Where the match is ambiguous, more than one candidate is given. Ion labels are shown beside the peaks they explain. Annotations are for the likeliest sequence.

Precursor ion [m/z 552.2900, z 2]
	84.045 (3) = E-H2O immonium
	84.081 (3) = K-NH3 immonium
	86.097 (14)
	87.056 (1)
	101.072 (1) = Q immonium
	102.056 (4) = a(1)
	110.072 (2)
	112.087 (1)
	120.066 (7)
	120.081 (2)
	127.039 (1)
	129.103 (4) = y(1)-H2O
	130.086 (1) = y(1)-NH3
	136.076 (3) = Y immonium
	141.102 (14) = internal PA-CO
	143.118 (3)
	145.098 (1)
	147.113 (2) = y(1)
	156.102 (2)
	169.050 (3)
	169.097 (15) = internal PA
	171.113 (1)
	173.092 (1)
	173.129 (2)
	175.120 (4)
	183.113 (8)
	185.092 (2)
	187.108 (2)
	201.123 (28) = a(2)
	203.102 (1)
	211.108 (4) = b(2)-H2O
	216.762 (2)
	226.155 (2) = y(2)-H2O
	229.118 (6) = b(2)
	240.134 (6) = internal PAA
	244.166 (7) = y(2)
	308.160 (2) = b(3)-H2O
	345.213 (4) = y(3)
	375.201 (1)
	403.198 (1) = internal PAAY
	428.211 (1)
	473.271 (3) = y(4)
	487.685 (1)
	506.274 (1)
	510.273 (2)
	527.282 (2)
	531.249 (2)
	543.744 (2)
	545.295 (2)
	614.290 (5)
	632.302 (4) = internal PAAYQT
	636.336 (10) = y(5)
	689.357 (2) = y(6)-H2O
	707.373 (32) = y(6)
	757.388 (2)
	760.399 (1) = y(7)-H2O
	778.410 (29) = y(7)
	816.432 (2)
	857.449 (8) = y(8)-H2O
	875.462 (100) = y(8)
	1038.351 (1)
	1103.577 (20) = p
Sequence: EVPAAYQTPK - confident
Modified residues: none
Chemical formula: C50H78N12O16
Calculated monoisotopic mass: 1102.5659 Da
Matched intensity: 78%
Bond coverage: 8 of 9
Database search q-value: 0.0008
Organism: Homo sapiens
Order taken from the database: E1-V2

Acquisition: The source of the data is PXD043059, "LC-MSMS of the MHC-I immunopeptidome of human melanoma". Taxonomy: Homo sapiens. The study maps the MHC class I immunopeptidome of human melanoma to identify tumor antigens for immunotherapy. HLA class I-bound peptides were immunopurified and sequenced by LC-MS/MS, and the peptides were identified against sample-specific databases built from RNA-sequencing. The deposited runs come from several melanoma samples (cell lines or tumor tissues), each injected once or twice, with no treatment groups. The samples were not digested with a protease. Spectra were acquired on orbitrap.